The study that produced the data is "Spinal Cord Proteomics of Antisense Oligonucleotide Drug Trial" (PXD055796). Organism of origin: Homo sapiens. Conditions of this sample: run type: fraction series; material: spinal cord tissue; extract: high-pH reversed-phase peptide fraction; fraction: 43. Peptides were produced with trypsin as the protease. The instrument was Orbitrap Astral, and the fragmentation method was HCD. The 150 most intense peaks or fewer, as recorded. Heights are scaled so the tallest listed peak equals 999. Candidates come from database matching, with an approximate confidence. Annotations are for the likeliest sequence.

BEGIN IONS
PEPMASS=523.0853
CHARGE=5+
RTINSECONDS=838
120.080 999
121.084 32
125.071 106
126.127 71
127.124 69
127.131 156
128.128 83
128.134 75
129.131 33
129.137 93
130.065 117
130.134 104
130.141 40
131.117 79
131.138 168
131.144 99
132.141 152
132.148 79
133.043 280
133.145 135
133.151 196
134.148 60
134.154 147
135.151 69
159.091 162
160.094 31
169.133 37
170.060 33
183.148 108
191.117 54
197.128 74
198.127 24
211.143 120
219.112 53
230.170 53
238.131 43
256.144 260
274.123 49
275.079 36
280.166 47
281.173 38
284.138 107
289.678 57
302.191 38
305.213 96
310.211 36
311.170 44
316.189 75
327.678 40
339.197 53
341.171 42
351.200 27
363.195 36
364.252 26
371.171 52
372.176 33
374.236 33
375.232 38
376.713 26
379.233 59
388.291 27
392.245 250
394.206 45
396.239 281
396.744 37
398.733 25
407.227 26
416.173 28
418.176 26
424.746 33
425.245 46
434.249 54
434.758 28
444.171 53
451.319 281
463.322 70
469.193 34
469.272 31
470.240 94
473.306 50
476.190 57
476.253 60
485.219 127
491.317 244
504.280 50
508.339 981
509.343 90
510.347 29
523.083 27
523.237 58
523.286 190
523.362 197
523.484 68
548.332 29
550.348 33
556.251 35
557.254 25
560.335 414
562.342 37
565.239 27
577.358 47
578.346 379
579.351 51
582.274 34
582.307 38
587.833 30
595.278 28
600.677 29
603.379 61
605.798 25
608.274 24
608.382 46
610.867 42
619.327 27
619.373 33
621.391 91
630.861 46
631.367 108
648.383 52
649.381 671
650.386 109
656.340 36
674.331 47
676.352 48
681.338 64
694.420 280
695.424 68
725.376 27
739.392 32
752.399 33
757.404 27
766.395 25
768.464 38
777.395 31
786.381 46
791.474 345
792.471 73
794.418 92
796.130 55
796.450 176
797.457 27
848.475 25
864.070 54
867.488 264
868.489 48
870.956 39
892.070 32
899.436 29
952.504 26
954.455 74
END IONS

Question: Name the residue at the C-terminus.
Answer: K, lysine.

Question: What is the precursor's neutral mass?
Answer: From (m/z − 1.00728) × 5 we get 2610.390 Da.

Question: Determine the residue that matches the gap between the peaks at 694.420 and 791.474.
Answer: The distance between the peaks is 97.054, which fits the residue mass of proline (P), 97.053.

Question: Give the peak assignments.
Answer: immonium F (120.080), y2 (508.339), b4 (649.381), b3-18 (560.335), b3 (578.346), y4 (791.474), y1 (451.319), y4^2+ (396.239), immonium C(cam) (133.043), y3 (694.420), b6 (867.488), internal-PW-28 (256.144), b1 (392.245), b2 (491.317), tag reporter (133.151), b5 (796.450), tag reporter (131.138), immonium W (159.091), tag reporter (127.131), tag reporter (132.141), tag reporter (134.154), tag reporter (133.145), internal-PIC(cam)N (485.219), internal-PI (211.143), b4 iso1 (650.386), b4-18 (631.367), internal-PI-28 (183.148), internal-PW (284.138), tag reporter (130.134), tag reporter (131.144), tag ion (305.213), internal-PVLC(cam) (470.240), tag reporter (129.137), a4 (621.391), y2 iso1 (509.343), tag reporter (128.128), tag reporter (132.148), tag reporter (128.134), internal-PV (197.128), y4 iso1 (792.471), tag reporter (126.127), a2 (463.322), tag reporter (127.124), tag reporter (135.151), y3 iso1 (695.424), internal-PIC(cam)NPV (681.338), y5^2+ (476.253), tag reporter (134.148), internal-AF-28 (191.117), y3-17^2+ (339.197), internal-C(cam)PW (444.171), internal-AF (219.112), internal-PIC(cam) (371.171), b3 iso1 (579.351), b2-18 (473.306), internal-IC(cam) (274.123), b6 iso1 (868.489), y8^2+ (630.861), internal-NPV (311.170), tag reporter (130.141), y4^2+ iso1 (396.744), internal-PV-28 (169.133), internal-PVL (310.211), internal-C(cam)N (275.079), tag reporter (129.131), a3 (550.348), immonium F iso1 (121.084), immonium W iso1 (160.094), y2 iso2 (510.347), b5 iso1 (797.457), p^5+ (523.083), a1 (364.252), internal-LC(cam)PW (557.254)

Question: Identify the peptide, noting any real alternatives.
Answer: (tmtpro)-SVSAFAPIC(cam)NPVLC(cam)PWGK(tmtpro)
Confidence: 0.99

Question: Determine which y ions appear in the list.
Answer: y1, y2, y3, y4, y5 and y8.

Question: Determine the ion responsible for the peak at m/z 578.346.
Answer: m/z: 578.346 | Ion: b3 | Description: the first 3 residues (SVS), charge 1+

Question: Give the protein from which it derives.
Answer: S-formylglutathione hydrolase (ESD, P10768), residues 168 to 185.